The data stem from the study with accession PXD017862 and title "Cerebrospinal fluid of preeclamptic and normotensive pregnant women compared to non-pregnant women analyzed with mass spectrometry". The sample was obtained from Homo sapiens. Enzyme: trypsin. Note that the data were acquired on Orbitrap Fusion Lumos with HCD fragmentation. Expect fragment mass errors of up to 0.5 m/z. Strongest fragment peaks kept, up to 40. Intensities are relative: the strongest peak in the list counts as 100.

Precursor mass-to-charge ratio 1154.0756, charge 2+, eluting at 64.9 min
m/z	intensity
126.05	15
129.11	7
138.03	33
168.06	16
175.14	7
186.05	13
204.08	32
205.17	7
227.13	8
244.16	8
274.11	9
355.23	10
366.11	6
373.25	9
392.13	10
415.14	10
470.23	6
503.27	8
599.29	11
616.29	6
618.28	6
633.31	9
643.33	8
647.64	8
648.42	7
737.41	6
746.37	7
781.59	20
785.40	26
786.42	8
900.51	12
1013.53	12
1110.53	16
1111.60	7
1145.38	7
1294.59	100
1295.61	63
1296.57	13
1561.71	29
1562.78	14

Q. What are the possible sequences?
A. LLQDEFPGIPSPLDAAVECHR
Posterior probability: 99%

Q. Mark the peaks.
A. y1 at 175.14, y3 at 415.14, y5 at 643.33, y7 at 785.40, y12 at 1294.59, y15 at 1561.71, y15^2 at 781.59, b2 at 227.13, b3 at 355.23, b4 at 470.23, b5 at 599.29, b6 at 746.37, b8 or y8 at 900.51, b9 or y9 at 1013.53, y10 or b10 at 1110.53, y7 isotope at 786.42, y12 isotope at 1295.61, y15 isotope at 1562.78

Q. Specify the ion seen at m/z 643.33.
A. What appears at m/z 643.33 is y5, namely the last 5 residues (VECHR), charge 1+.